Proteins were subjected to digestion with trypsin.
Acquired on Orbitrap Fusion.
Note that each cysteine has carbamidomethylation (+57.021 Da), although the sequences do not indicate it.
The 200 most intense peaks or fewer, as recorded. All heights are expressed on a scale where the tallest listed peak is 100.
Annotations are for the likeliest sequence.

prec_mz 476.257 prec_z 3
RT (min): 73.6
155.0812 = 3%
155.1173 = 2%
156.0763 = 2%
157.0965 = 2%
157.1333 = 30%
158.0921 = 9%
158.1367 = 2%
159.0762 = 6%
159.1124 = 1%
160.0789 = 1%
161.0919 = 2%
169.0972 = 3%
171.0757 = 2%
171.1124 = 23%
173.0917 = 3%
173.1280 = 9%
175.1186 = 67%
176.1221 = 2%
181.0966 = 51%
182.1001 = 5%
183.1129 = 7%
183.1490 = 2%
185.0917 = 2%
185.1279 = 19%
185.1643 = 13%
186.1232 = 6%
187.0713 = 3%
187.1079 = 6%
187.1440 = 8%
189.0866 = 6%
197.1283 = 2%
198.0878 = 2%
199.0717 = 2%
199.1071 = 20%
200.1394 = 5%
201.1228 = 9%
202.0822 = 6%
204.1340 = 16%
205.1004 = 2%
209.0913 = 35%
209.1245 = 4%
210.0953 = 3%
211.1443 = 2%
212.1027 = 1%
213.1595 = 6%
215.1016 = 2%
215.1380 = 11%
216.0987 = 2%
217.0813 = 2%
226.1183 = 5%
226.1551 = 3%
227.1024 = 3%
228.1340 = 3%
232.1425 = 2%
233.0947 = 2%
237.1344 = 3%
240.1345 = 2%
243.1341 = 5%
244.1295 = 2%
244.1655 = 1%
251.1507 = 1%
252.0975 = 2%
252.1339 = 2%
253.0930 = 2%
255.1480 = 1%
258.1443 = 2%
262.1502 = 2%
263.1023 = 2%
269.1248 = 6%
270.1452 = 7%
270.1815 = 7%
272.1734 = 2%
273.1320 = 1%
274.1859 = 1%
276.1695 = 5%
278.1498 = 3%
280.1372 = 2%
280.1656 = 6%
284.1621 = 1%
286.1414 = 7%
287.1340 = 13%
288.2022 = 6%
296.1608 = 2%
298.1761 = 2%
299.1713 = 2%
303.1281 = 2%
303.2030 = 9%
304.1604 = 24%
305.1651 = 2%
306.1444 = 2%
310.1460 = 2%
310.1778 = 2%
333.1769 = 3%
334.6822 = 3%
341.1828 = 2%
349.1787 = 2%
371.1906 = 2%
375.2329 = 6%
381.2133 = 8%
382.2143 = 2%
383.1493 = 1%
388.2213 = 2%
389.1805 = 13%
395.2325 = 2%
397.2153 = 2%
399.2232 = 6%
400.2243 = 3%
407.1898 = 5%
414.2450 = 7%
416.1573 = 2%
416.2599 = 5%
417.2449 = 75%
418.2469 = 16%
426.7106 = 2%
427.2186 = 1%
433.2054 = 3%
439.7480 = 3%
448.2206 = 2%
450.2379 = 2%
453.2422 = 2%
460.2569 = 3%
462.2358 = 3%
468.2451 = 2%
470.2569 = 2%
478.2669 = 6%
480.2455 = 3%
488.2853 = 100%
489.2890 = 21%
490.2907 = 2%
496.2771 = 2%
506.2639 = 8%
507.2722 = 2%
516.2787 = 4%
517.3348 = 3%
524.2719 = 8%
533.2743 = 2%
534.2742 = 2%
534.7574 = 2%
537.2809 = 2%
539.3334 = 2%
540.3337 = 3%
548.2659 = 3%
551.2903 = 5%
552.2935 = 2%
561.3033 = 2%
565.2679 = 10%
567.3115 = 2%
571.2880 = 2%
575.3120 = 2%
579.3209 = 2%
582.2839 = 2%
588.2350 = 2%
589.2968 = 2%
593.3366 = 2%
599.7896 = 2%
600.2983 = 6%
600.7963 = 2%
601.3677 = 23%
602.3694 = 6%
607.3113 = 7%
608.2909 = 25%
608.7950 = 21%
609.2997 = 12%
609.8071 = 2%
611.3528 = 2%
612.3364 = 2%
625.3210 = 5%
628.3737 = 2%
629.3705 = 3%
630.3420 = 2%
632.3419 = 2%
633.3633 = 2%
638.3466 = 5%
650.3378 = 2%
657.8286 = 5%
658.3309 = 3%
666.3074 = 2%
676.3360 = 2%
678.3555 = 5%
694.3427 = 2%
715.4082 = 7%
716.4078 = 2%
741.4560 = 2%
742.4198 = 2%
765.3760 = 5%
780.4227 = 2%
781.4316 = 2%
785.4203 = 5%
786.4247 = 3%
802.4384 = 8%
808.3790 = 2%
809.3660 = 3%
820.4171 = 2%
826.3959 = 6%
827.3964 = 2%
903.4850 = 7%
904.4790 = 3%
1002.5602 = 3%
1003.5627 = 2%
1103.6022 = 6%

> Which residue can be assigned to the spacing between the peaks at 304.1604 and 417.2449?
The distance between the peaks is 113.0845, which fits the residue mass of leucine or isoleucine (L/I), 113.0841.

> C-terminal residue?
The residue is arginine (R).

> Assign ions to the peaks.
| m/z | ion |
|---|---|
| 175.1186 | y1 |
| 304.1604 | y2 |
| 417.2449 | y3 |
| 209.1245 | y3++ |
| 488.2853 | y4 |
| 601.3677 | y5 |
| 715.4082 | y6 |
| 802.4384 | y7 |
| 903.4850 | y8 |
| 1002.5602 | y9 |
| 1103.6022 | y10 |
| 227.1024 | b2 |
| 524.2719 | b5 |
| 625.3210 | b6 |
| 826.3959 | b8 |
| 158.0921 | y1-NH3 |
| 287.1340 | y2-NH3 |
| 785.4203 | y7-NH3 |
| 209.0913 | b2-H2O |
| 306.1444 | b3-H2O |
| 407.1898 | b4-H2O |
| 506.2639 | b5-H2O |
| 607.3113 | b6-H2O |
| 694.3427 | b7-H2O |
| 808.3790 | b8-H2O |
| 809.3660 | b8-NH3 |
| 199.1071 | a2 |
| 296.1608 | a3 |
| 496.2771 | a5 |
| 470.2569 | p-H2O+++ |
| 161.0919 | int TS-CO |
| 171.0757 | int TS-H2O |
| 173.1280 | int TV-CO |
| 183.1129 | int TV-H2O |
| 189.0866 | int TS |
| 200.1394 | int NL-CO |
| 201.1228 | int TV |
| 202.0822 | int SN |
| 215.1380 | int IE-CO |
| 228.1340 | int NL |
| 243.1341 | int IE |
| 280.1656 | int PTV-H2O |
| 298.1761 | int PTV |
| 299.1713 | int NLA |
| 303.1281 | int TSN |
| 600.2983 | int PTVTSN |
| 176.1221 | y1 isotope |
| 210.0953 | b2-H2O isotope |
| 305.1651 | y2 isotope |
| 418.2469 | y3 isotope |
| 489.2890 | y4 isotope |
| 490.2907 | y4 2nd isotope |
| 507.2722 | b5-H2O isotope |
| 602.3694 | y5 isotope |
| 716.4078 | y6 isotope |
| 786.4247 | y7-NH3 isotope |
| 827.3964 | b8 isotope |
| 1003.5627 | y9 isotope |

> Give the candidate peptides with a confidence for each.
EPPTVTSNLAIER
ID confidence: 99%
Apparently also in the isolation window: AIVDAFKAD, charge 2, m/z 475.25; its peaks: b2 185.1279, y3 333.1769, b4 399.2232, y4 480.2455, y6 666.3074, y7 765.3760